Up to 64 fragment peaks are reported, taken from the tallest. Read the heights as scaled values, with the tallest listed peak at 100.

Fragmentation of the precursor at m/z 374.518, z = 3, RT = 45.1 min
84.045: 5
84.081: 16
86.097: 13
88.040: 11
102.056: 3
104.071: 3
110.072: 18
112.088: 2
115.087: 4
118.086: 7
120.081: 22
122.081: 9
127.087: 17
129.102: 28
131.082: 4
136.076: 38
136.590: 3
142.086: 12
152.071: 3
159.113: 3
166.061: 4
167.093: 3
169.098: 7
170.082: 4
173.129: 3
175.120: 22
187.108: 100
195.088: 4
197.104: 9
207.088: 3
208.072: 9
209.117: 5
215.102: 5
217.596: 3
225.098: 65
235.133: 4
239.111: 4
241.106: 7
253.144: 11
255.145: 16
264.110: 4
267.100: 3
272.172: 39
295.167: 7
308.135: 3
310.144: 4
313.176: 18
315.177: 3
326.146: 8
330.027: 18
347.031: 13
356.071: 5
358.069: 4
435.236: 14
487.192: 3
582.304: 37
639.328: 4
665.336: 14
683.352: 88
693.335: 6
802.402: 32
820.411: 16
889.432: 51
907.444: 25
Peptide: DVSHTFYPR
Est. probability: 0.99
Modified residues: none
Chemical formula: C51H72N14O15
Matched intensity: 69%
Bonds covered: 7 of 8
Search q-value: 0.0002
Protein: 5'-nucleotidase domain-containing protein 3 (NT5DC3, Q86UY8)
Organism: Homo sapiens
Neutral mass: 1120.532 Da
Residues whose order the peaks leave open: D1-V2
Fragment annotation:
84.045: 5 n/a
84.081: 16 n/a
86.097: 13 n/a
88.040: 11 a1
102.056: 3 n/a
104.071: 3 n/a
110.072: 18 H immonium
112.088: 2 R-NH3 immonium
115.087: 4 n/a
118.086: 7 n/a
120.081: 22 F immonium
122.081: 9 n/a
127.087: 17 n/a
129.102: 28 n/a
131.082: 4 n/a
136.076: 38 Y immonium
136.590: 3 y2++
142.086: 12 n/a
152.071: 3 n/a
159.113: 3 n/a
166.061: 4 n/a
167.093: 3 n/a
169.098: 7 n/a
170.082: 4 n/a
173.129: 3 n/a
175.120: 22 y1
187.108: 100 a2
195.088: 4 n/a
197.104: 9 internal SH-CO
207.088: 3 internal SH-H2O
208.072: 9 n/a
209.117: 5 n/a
215.102: 5 b2
217.596: 3 n/a
225.098: 65 internal SH
235.133: 4 n/a
239.111: 4 n/a
241.106: 7 n/a
253.144: 11 n/a
255.145: 16 y2-NH3
264.110: 4 n/a
267.100: 3 n/a
272.172: 39 y2
295.167: 7 n/a
308.135: 3 internal SHT-H2O
310.144: 4 n/a
313.176: 18 n/a
315.177: 3 n/a
326.146: 8 internal SHT
330.027: 18 n/a
347.031: 13 n/a
356.071: 5 n/a
358.069: 4 n/a
435.236: 14 y3
487.192: 3 n/a
582.304: 37 y4
639.328: 4 n/a
665.336: 14 y5-H2O
683.352: 88 y5
693.335: 6 n/a
802.402: 32 y6-H2O
820.411: 16 y6
889.432: 51 y7-H2O
907.444: 25 y7

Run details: Source species: Homo sapiens. Experimental condition: extract: MHC class I immunoprecipitated peptides. The experiment did not involve protease digestion of the sample. Instrument of acquisition: orbitrap.